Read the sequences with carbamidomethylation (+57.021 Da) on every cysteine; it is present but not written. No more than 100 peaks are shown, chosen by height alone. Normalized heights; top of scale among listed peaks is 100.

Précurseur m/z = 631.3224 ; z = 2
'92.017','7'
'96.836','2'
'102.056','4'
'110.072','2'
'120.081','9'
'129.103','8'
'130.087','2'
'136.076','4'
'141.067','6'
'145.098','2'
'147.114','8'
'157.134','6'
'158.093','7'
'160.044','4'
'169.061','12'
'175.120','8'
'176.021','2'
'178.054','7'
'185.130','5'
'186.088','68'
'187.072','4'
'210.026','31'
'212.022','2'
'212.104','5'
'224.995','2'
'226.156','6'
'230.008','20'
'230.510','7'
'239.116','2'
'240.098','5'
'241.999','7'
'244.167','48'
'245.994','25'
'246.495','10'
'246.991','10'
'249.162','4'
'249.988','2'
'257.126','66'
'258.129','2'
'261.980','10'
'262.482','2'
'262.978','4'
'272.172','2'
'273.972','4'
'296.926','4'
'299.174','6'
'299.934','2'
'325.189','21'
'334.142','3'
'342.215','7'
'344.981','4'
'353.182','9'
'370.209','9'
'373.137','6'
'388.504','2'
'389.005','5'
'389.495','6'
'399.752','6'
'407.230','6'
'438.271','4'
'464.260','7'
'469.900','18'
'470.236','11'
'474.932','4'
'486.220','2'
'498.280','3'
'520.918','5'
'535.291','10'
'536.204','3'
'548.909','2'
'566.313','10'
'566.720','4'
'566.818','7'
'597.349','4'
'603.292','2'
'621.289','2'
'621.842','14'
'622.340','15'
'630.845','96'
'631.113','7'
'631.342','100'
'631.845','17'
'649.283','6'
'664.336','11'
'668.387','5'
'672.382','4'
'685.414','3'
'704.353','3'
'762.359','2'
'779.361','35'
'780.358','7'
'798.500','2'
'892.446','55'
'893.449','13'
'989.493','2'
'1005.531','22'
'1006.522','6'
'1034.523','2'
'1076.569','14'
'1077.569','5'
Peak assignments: 102.056 = imm. E, 129.103 = y_1-H2O, 130.087 = y_1-NH3, 136.076 = imm. Y, 147.114 = y_1, 157.134 = int. AL-CO, 158.093 = a_2, 169.061 = b_2-NH3, 185.130 = int. AL, 186.088 = b_2, 226.156 = y_2-H2O, 239.116 = b_3-H2O, 240.098 = b_3-NH3, 244.167 = y_2, 257.126 = b_3, 258.129 = b_3 13C, 299.174 = int. NAL, 342.215 = a_4, 353.182 = b_4-NH3, 370.209 = b_4, 373.137 = int. DEAG, 407.230 = y_3, 535.291 = y_5, 664.336 = y_6, 779.361 = y_7, 780.358 = y_7 13C, 892.446 = y_8, 893.449 = y_8 13C, 1005.531 = y_9, 1076.569 = y_10, 1077.569 = y_10 13C
Best candidate: ANALLDEAGYPK [99%]
Calculated monoisotopic mass: 1260.6350 Da
Mass error: -3.8 ppm
Explained intensity: 43%
Bond coverage: 9 of 11
Order not shown by the fragments: A1-N2, A8-G9

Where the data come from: Enzyme used for proteolysis: trypsin. MS instrument: Q Exactive.